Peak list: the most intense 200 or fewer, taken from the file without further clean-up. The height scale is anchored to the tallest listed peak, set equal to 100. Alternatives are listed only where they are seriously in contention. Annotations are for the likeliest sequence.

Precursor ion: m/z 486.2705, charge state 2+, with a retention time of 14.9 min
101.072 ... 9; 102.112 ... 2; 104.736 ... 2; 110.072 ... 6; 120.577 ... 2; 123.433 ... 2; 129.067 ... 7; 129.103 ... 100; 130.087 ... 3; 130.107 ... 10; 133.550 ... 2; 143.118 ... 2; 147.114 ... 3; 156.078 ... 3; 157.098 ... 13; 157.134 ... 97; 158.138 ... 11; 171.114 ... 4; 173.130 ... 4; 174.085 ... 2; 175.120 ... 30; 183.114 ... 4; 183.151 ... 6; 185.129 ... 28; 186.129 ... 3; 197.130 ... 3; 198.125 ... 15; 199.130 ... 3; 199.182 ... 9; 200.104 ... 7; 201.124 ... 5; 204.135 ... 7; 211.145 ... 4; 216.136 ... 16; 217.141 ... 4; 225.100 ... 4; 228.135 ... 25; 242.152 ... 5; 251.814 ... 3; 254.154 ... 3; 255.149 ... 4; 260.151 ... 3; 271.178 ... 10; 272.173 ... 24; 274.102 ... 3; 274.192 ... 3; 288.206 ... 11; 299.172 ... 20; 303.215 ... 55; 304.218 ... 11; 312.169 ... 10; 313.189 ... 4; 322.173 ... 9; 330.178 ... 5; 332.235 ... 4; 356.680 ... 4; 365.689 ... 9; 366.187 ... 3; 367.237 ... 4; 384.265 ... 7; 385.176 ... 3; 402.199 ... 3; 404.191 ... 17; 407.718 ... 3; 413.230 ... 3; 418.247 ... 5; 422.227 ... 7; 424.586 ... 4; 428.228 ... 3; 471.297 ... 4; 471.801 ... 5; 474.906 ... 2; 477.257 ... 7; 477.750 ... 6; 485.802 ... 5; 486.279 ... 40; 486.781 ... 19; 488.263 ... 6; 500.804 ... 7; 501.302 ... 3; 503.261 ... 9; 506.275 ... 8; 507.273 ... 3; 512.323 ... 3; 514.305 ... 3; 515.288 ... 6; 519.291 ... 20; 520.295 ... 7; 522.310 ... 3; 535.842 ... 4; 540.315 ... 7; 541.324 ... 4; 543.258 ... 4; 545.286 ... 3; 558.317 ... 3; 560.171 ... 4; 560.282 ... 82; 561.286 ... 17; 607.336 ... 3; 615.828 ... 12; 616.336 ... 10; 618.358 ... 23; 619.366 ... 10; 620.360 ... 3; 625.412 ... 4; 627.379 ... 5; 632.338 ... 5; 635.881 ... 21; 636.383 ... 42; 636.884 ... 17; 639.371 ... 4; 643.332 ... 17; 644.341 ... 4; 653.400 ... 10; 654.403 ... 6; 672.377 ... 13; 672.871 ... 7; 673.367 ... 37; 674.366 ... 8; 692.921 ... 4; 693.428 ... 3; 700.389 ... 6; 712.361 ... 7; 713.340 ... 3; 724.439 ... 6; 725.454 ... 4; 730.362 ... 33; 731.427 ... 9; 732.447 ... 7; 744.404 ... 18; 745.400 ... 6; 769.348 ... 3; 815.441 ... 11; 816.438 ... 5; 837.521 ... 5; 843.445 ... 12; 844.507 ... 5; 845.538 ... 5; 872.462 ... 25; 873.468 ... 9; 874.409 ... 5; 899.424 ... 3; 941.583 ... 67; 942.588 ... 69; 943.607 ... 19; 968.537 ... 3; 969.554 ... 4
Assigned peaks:
175.120: y1
404.191: y4
503.261: y5
560.282: y6
673.367: y7
744.404: y8
815.441: y9
872.462: y10
157.098: b2
228.135: b3
299.172: b4
543.258: y6-NH3
129.103: a2
271.178: a4
200.104: int. GAA
242.152: int. AIG
313.189: int. GAAI
130.107: a2 M+1
561.286: y6 M+1
674.366: y7 M+1
816.438: y9 M+1
873.468: y10 M+1
Likeliest peptide: VGAAIGVGGDR
Certainty: almost certain
Runners-up: -
Mods: none
Calculated monoisotopic mass: 970.5196 Da
Precursor mass error: +7.0 ppm
Explained intensity: 29%
Bonds covered: 8 of 10
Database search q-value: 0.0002
From protein: Inosine-5'-monophosphate dehydrogenase (guaB, A0A4P6HQZ5)

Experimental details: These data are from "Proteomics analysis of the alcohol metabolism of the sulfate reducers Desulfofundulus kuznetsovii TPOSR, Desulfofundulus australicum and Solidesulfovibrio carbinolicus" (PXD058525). Recorded for this sample: material: cells; genotype: wild type; treatment: electron donor: methanol; dose: 20 mM; medium: sulfate basal medium with cobalt and vitamin B12; time: mid-exponential phase. The protease here was trypsin. Fragmentation: HCD; instrument: Orbitrap Exploris 480.